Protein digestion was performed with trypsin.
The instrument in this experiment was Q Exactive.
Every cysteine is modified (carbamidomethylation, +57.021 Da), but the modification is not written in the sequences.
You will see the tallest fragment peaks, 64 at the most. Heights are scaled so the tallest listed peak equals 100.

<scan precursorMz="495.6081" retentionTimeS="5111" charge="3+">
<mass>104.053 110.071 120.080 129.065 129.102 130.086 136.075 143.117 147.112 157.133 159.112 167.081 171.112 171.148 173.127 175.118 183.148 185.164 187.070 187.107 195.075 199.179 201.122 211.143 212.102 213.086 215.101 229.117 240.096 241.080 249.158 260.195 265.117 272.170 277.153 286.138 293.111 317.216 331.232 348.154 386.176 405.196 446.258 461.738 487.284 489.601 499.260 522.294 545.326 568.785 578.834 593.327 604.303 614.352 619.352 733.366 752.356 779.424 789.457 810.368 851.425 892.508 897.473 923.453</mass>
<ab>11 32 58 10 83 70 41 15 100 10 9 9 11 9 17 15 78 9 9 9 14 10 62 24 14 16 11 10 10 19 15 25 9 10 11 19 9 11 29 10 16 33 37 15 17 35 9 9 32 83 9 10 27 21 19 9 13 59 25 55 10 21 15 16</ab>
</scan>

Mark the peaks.
129.102	y1-H2O
130.086	y1-NH3
147.112	y1
187.070	internal-DA
187.107	internal-VD-CO
201.122	internal-DL-CO
215.101	internal-VD
229.117	internal-DL
240.096	b2-H2O
241.080	b2-NH3
260.195	y2
286.138	internal-VDA
331.232	y3
386.176	internal-RND
405.196	b7-H2O^2
446.258	y4
461.738	b8-H2O^2
489.601	precursor-H2O^3
499.260	internal-LRND
522.294	y9^2
545.326	y5
568.785	b10-H2O^2
578.834	y10^2
604.303	b11-H2O^2
614.352	y11^2
810.368	b7-NH3
923.453	b8-NH3

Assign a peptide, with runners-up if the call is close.
QEALRNDLVDALK (0.99)

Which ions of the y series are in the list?
y1, y2, y3, y4, y5, y9, y10 and y11.

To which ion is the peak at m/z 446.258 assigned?
What appears at m/z 446.258 is y4, namely the last 4 residues (DALK), charge 1+.

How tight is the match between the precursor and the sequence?
Compared with the calculated m/z (495.6071), the error amounts to +2.0 ppm.